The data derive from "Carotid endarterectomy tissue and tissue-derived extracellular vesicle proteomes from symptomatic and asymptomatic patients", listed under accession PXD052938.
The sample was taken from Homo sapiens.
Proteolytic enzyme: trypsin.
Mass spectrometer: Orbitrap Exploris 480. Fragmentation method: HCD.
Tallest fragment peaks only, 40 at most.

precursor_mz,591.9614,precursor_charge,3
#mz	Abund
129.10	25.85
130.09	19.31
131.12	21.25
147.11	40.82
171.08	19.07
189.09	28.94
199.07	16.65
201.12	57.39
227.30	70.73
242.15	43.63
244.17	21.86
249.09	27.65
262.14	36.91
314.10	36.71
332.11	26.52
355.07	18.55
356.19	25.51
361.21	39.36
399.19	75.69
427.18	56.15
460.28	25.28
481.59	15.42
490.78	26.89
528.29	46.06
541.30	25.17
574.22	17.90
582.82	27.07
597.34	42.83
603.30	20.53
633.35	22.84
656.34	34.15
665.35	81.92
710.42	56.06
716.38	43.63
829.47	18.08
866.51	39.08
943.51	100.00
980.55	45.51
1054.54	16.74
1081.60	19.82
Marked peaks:
m/z 129.10: y1-H2O
m/z 130.09: y1-NH3
m/z 147.11: y1
m/z 189.09: a2
m/z 199.07: b2-H2O
m/z 249.09: internal M[Oxidation]T
m/z 262.14: y2
m/z 314.10: b3-H2O
m/z 332.11: b3
m/z 361.21: y3
m/z 427.18: b4-H2O
m/z 460.28: y4
m/z 481.59: y13+++
m/z 490.78: y9++
m/z 541.30: y10++
m/z 574.22: b5-H2O
m/z 582.82: y11-H2O++
m/z 597.34: y5
m/z 633.35: y12-CH4SO++
m/z 656.34: y12-H2O++
m/z 665.35: y12++
m/z 710.42: y6
m/z 866.51: y8
m/z 980.55: y9
m/z 1081.60: y10
First choice: ESDIM[Oxidation]TTNGVIHVVDK
Assignment confidence: 0.99
Elemental formula: C74H124N20O28S
Mass error: +0.5 ppm
Intensity explained: 58%
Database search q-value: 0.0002
Neutral mass: 1772.862 Da
Stretches of unproven order: E1-D3, M5-T6, G9-V10
Probable second peptide in the scan: IQNILTEEPK, 2+, precursor 592.83. Ions: b2 242.15, y2 244.17, b3 356.19, y5 603.30, y6 716.38, y7 829.47, y8 943.51